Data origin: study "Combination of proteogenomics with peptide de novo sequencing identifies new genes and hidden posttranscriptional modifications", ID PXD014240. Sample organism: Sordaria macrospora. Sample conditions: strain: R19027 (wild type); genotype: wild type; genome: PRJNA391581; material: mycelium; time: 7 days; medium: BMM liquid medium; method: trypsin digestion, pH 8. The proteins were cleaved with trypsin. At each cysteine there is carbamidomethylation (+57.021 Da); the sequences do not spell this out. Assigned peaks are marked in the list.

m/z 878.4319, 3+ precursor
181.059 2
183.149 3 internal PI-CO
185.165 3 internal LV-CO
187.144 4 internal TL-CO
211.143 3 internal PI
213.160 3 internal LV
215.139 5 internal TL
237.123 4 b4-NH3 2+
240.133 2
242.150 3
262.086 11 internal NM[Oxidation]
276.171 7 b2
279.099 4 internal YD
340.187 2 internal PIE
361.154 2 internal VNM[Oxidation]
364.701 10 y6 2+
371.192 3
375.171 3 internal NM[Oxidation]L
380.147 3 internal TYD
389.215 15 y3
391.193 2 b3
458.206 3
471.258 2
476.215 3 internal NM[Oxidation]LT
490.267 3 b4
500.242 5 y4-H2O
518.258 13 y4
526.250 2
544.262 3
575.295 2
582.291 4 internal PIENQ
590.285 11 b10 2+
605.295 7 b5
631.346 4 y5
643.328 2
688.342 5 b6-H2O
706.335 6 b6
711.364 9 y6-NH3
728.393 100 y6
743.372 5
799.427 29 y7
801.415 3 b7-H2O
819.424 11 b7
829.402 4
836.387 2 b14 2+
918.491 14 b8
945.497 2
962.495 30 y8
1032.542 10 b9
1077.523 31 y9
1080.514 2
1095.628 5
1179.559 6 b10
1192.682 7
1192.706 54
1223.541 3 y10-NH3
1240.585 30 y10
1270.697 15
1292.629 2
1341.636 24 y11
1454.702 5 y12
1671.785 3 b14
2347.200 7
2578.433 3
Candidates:
* FKDVDTLVNM[Oxidation]LTYDYAPIENQK (99%)
Modifications: oxidation on M10 | Error: +0.3 ppm | Backbone bonds with an ion: 18 of 21 | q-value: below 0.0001 | Protein match: Mannose-6-phosphate isomerase (SMACR_06928, A0A8S8ZS65) | Protein positions: 263-284 | Neutral mass: 2632.274 Da | Stretches of unproven order: F1-K2, N20-K22